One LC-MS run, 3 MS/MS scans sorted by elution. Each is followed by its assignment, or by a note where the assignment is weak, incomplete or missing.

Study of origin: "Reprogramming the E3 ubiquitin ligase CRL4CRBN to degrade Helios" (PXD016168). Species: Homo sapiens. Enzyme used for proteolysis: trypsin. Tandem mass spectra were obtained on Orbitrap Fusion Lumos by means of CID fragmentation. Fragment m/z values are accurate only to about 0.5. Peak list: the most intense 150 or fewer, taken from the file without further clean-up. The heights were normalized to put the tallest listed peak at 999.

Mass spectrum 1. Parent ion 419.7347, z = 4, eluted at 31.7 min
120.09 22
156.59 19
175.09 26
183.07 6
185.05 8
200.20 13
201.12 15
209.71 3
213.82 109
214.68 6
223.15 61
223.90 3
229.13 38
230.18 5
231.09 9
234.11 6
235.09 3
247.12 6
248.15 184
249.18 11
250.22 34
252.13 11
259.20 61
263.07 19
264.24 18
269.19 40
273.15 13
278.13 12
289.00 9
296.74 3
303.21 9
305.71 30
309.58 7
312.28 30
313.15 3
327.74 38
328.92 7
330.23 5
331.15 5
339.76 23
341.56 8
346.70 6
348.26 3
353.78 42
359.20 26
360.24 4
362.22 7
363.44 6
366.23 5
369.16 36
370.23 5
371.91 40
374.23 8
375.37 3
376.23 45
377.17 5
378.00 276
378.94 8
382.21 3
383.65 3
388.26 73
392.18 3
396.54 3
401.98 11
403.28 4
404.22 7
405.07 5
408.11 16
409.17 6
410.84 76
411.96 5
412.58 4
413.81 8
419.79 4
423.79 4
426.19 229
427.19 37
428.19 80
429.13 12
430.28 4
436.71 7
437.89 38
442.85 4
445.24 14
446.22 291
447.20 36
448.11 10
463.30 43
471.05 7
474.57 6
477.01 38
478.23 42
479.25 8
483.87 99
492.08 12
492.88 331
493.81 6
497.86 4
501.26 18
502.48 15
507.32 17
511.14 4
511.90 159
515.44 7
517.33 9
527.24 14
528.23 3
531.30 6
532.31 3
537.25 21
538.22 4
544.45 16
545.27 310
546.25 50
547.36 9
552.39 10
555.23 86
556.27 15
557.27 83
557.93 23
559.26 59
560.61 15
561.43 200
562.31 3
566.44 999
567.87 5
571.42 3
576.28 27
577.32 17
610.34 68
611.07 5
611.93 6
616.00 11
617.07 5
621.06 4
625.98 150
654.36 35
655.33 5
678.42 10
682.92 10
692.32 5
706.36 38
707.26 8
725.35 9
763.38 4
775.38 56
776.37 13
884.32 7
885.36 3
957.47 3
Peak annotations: -
Sequences that fit: no reliable match

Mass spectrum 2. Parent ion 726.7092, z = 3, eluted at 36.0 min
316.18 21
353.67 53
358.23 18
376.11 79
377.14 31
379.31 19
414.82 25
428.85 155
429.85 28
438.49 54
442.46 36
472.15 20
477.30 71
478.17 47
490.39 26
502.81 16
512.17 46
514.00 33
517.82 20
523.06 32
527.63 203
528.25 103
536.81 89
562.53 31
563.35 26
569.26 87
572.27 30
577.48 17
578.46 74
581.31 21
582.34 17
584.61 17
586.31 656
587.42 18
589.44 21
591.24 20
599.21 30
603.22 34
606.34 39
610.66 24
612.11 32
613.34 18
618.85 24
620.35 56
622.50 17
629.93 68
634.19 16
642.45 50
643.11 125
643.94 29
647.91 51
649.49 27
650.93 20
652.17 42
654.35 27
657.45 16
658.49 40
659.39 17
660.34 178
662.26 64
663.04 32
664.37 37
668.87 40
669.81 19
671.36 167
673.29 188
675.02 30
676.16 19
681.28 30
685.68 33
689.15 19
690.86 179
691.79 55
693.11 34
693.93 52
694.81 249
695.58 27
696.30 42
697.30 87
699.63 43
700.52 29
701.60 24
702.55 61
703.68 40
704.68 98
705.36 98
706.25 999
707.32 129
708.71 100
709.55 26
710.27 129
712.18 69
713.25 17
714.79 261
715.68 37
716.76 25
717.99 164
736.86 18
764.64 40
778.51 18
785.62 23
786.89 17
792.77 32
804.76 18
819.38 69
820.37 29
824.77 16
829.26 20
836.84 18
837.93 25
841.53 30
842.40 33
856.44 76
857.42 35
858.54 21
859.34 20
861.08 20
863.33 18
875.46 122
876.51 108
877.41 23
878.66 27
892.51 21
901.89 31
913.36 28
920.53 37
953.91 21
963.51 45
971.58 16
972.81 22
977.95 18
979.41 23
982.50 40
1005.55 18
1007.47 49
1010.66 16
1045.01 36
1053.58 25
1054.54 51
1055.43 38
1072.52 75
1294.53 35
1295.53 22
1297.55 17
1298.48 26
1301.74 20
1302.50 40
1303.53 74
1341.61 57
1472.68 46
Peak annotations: -
Sequences that fit: no confident match

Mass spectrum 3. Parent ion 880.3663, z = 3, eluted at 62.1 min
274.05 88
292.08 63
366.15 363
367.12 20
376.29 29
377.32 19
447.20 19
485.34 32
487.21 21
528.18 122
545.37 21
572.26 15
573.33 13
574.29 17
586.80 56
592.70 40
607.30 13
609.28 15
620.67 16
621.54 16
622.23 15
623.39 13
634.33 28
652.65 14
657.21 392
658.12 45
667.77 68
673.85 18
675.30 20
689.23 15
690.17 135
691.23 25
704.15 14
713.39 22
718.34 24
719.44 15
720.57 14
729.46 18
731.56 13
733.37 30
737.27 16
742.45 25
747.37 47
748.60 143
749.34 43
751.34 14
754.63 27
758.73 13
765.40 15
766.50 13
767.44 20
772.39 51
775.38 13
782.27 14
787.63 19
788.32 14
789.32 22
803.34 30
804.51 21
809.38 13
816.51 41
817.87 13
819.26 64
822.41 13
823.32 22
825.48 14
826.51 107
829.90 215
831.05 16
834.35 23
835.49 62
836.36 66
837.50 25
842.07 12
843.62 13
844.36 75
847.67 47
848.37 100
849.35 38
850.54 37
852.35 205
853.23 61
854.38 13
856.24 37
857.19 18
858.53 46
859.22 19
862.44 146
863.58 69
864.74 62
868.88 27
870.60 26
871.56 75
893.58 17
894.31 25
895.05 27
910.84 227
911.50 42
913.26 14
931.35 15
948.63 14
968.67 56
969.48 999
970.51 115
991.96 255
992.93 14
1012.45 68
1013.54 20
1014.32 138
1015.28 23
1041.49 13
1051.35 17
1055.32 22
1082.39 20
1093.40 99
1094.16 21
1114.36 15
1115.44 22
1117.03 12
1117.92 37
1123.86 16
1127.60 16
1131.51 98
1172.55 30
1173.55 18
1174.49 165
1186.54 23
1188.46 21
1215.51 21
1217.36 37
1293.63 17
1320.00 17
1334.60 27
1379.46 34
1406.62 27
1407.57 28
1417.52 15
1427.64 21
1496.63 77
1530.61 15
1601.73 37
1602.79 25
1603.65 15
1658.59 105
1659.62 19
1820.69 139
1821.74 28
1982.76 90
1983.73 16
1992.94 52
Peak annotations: -
Sequences that fit: unidentified